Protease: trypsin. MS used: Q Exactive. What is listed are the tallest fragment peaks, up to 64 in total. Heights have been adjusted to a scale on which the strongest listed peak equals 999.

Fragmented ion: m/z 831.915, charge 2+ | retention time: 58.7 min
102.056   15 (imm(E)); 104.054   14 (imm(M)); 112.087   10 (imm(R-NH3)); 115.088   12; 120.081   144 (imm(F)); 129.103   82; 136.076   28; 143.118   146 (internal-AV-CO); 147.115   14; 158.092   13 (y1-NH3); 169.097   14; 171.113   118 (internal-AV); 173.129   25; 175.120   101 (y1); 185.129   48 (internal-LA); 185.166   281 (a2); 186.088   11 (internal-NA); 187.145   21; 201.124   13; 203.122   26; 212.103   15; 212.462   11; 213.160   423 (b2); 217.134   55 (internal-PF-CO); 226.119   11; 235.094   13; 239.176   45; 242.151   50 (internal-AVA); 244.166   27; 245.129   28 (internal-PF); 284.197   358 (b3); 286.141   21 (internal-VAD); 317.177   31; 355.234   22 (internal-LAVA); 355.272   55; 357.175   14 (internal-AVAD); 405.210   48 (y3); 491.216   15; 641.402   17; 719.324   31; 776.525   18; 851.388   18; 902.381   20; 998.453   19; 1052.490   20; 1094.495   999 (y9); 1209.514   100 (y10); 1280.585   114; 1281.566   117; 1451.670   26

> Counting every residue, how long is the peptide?
A total of 15 residues.

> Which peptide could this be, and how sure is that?
#1 VLAVADPFMNAETER (firm)

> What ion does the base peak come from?
The signal at m/z 1094.495 corresponds to y9, namely the last 9 residues (PFMNAETER), charge 1+.

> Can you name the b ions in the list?
b2 and b3.